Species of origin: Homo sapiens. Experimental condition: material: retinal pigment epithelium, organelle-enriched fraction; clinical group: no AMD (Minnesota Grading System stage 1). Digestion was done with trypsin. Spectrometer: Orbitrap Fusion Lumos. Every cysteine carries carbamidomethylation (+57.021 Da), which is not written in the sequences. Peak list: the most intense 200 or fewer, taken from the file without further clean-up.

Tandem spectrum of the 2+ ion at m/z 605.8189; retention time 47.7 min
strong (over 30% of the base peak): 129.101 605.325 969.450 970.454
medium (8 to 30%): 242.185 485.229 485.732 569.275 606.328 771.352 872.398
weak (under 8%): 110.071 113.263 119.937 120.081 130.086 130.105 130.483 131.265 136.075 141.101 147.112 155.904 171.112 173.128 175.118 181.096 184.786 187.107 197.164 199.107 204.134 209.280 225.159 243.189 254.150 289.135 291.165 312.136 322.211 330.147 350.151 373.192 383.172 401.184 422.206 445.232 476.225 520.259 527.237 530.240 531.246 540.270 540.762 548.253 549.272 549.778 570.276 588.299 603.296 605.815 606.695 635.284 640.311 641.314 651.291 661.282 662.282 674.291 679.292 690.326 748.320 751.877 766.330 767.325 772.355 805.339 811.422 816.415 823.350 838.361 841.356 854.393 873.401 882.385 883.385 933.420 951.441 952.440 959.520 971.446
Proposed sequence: LKPTMAFMSGK
Confidence: 99%
Modified residues: none; Calculated monoisotopic mass: 1209.6250 Da; Bonds covered: 10 of 10; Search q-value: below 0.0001; Organism: Homo sapiens; Precursor neutral mass: 1209.623 Da
Annotation:
129.101,y1-H2O
969.450,y9
970.454,y9 iso1
485.229,y9 2+
242.185,b2
771.352,y7
872.398,y8
485.732,y9 2+ iso1
569.275,y5
640.311,y6
873.401,y8 iso1
549.272,y10 2+
422.206,y4
951.441,y9-H2O
548.253,int. PTMAF
772.355,y7 iso1
401.184,int. PTMA
171.112,int. PT-CO
199.107,int. PT
291.165,y3
130.105,y1-H2O iso1
679.292,int. PTMAFM
549.778,y10 2+ iso1
952.440,y9-H2O iso1
225.159,b2-NH3
312.136,int. PTM-H2O
641.314,y6 iso1
330.147,int. PTM
204.134,y2
605.815,p 2+
570.276,y5 iso1
181.096,int. PT-H2O
147.112,y1
243.189,b2 iso1
540.762,y10-NH3 2+
350.151,int. MAF
120.081,F immonium
854.393,y8-H2O
476.225,y9-H2O 2+
540.270,y10-H2O 2+
322.211,b3-NH3
130.086,y1-NH3
187.107,y2-NH3